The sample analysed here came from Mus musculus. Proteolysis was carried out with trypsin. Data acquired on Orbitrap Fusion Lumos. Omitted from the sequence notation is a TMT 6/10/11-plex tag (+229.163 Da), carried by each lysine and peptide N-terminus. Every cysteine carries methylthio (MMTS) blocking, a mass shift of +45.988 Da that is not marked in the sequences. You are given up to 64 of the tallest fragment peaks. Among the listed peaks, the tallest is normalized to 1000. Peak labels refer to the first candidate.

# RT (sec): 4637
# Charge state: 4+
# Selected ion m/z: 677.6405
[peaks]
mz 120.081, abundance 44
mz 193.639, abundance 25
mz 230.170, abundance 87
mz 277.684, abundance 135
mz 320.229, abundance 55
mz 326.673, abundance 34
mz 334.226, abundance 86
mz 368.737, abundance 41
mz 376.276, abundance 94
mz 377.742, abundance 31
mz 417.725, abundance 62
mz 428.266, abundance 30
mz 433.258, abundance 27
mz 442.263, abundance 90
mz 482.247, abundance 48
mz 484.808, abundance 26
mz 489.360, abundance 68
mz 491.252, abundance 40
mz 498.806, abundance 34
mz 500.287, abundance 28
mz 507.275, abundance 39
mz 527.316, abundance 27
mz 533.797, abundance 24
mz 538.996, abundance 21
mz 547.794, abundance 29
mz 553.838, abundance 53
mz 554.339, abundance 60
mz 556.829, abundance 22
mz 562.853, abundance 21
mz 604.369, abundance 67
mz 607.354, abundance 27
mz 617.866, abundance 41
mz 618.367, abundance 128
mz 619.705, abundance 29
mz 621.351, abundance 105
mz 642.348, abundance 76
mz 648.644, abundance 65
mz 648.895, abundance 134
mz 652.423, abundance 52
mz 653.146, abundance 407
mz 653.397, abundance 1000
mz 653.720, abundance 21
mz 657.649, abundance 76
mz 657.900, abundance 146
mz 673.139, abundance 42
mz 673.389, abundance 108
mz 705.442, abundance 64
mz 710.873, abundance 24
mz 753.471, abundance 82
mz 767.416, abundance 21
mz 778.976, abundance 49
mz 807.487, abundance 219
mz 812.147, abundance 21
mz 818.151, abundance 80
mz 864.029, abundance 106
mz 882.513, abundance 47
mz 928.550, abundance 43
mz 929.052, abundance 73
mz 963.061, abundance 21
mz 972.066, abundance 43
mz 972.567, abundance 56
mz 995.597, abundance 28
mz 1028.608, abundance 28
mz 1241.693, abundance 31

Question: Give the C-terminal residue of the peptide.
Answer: That is lysine (K).

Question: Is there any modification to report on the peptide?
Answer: Yes, namely phosphorylation on S3.

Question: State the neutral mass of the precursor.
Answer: 2706.533 Da, which is the difference m/z − 1.00728 multiplied by 4.

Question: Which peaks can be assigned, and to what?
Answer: 376.276 (y1 +K) | 489.360 (y2 +I) | 652.423 (y3 +Y) | 753.471 (y4 +T) | 882.513 (y5 +E) | 995.597 (y6 +L) | 705.442 (y8(2+) +GK) | 778.976 (y9(2+) +F) | 807.487 (y10(2+) +G) | 864.029 (y11(2+) +I) | 928.550 (y12(2+) +E) | 972.066 (y13(2+) +S) | 1028.608 (y14(2+) +L) | 193.639 (b1(2+) +R) | 326.673 (b3(2+) +VS[Phospho]) | 491.252 (b6(2+) +LSE) | 547.794 (b7(2+) +I) | 963.061 (y13-H2O(2+)) | 277.684 (b3-H3PO4(2+)) | 334.226 (b4-H3PO4(2+)) | 377.742 (b5-H3PO4(2+)) | 417.725 (b5-H2O(2+)) | 442.263 (b6-H3PO4(2+)) | 482.247 (b6-H2O(2+)) | 498.806 (b7-H3PO4(2+)) | 527.316 (b8-H3PO4(2+)) | 929.052 (b13-H3PO4(2+)) | 653.146 (prec-H3PO4(4+)) | 673.139 (prec-H2O(4+)) | 673.389 (prec-NH3(4+)) | 120.081 (immonium F) | 230.170 (cleaved tag) | 653.397 (prec-H3PO4(4+) M+1) | 972.567 (y13(2+) M+1)

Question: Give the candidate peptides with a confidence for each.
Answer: RVS[Phospho]LSEIGFGKLETYIK
Certainty: secure